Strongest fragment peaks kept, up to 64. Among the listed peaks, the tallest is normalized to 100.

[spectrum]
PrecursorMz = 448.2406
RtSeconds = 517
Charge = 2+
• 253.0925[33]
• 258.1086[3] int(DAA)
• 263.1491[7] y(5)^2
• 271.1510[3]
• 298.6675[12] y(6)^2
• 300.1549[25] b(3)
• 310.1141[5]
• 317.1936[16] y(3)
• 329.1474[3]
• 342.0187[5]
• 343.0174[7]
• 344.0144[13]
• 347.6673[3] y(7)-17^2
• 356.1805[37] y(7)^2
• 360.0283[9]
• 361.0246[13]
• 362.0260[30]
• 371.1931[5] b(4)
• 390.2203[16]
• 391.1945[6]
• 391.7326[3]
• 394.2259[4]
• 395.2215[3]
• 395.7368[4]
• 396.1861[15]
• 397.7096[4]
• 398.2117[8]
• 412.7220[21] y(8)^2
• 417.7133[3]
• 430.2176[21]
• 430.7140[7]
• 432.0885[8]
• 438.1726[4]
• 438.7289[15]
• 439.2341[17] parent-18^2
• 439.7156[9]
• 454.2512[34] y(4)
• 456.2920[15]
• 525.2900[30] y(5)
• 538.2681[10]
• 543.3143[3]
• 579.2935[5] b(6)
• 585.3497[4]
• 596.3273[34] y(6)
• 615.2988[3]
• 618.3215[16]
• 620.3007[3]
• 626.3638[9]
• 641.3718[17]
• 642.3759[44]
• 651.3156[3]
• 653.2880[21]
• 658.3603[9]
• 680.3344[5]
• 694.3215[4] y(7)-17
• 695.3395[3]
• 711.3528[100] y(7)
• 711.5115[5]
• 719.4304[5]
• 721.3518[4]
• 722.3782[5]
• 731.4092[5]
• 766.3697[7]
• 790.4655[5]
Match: ALDAAHAAR
P(correct): 0.99
Modifications: none
Molecular formula: C37H62N14O12
Calculated mass: 894.4672 Da
Bond coverage: 6 of 8
Likely also present: DHGQPLAR (2+, m/z 447.23): b(2) 253.0925, b(3) 310.1141, b(4) 438.1726, y(4) 456.2920, y(6) 641.3718

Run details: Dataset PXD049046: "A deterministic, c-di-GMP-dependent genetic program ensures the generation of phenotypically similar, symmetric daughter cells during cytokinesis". The material is from Myxococcus xanthus. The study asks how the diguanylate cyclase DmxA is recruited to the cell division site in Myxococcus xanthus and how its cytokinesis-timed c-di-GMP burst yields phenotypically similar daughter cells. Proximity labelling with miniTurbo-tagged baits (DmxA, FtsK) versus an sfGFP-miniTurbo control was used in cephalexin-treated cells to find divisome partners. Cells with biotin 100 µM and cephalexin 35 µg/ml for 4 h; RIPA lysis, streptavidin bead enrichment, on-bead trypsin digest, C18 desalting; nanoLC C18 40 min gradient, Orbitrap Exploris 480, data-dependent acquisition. Sample details: material: cells; treatment: biotin 100 µM and cephalexin 35 µg/ml; time: 4 h; medium: 1% CTT liquid medium; extract: streptavidin enrichment of biotinylated proteins, on-bead tryptic digest. The protease here was trypsin. Fragmentation by HCD; spectra measured on Orbitrap Exploris 480.